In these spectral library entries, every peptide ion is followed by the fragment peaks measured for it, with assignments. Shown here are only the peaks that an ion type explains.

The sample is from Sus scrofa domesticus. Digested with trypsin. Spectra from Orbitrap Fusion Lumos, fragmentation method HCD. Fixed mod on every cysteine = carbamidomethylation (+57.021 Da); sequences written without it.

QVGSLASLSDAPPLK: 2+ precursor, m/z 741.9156
129.103: 57 = y1-H2O
147.114: 32 = y1
183.114: 25 = SL-H2O internal
200.140: 58 = a2
201.124: 39 = SL internal
228.135: 27 = b2
258.146: 27 = GSL internal
355.163: 30 = b4-NH3
454.304: 100 = y4
525.342: 56 = y5
727.401: 30 = y7
732.911: 97 = precursor-H2O(2+)
840.486: 21 = y8
927.519: 79 = y9
940.477: 24 = b10-H2O
998.557: 88 = y10
1011.519: 18 = b11-H2O
1111.647: 26 = y11
1255.694: 84 = y13
ID confidence: 99%